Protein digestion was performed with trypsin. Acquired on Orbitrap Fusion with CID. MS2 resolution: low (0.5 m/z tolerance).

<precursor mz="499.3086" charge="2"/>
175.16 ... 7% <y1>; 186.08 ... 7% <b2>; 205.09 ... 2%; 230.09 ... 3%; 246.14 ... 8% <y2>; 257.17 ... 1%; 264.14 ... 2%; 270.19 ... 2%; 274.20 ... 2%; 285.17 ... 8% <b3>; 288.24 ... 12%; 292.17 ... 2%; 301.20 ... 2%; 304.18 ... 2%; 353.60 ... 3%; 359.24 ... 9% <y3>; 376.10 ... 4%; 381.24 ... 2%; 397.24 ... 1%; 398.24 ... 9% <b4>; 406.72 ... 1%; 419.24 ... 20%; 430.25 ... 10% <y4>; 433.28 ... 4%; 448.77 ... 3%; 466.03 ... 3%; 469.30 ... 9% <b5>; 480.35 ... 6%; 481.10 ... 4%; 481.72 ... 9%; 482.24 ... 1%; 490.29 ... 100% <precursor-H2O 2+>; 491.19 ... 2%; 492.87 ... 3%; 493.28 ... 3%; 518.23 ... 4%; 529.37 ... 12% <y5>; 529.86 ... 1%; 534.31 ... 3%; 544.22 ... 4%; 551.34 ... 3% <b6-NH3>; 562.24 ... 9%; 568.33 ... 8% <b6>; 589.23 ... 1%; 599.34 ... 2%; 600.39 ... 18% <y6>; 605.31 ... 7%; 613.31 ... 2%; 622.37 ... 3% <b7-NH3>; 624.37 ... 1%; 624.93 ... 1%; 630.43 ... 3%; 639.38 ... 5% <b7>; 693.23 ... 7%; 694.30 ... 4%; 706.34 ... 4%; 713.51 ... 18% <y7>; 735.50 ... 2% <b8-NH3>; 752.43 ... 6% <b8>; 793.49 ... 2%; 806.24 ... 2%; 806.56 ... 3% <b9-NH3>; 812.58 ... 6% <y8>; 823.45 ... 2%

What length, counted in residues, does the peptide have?
Residues: 10.

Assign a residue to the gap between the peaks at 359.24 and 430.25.
A difference of 71.01 is observed; it matches alanine (A), residue mass 71.04.

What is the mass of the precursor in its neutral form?
Evaluating 2 × (m/z − 1.00728) gives 996.603 Da.

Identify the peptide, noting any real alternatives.
ANVLAVALAR
Probability correct: 0.99